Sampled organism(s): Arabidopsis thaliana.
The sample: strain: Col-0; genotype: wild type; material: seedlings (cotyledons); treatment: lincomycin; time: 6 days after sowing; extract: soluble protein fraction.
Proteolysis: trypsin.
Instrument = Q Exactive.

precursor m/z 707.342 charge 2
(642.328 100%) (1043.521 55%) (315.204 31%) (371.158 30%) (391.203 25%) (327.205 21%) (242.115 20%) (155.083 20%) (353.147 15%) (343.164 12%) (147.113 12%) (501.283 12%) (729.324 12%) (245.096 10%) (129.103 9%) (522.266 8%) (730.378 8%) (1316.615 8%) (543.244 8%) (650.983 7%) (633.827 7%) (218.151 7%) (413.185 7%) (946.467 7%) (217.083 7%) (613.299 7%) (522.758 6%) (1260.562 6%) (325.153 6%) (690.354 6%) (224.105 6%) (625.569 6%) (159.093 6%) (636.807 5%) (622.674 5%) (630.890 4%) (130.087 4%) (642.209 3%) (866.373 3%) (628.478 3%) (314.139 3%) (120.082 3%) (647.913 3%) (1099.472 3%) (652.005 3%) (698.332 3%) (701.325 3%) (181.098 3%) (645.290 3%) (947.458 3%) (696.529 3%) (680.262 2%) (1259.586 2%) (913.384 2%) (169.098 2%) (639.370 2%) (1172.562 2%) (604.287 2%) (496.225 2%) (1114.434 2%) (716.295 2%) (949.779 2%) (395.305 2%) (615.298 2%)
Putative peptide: PGSEPSETQWPAK, 0.99
PTMs: none
Molecular formula: C62H92N16O22
Theoretical neutral mass: 1412.6572 Da
Matched intensity: 51%
Cleavages seen: 9 of 12
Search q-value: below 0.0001
Order taken from the database: S6-Q9
Identified fragments: y1-H2O = 129.103 | y1-NH3 = 130.087 | y1 = 147.113 | b2 = 155.083 | imm(W) = 159.093 | int. PA = 169.098 | int. SE = 217.083 | y2 = 218.151 | b3-H2O = 224.105 | b3 = 242.115 | y3 = 315.204 | a4 = 343.164 | b4-H2O = 353.147 | b4 = 371.158 | y4 = 501.283 | y9^2+ = 522.266 | int. PSETQ = 543.244 | precursor-H2O^2+ = 698.332 | int. PSETQW = 729.324 | b9 = 913.384 | y8 = 946.467 | y9 = 1043.521 | b10 = 1099.472 | y10 = 1172.562 | y11 = 1259.586 | y12 = 1316.615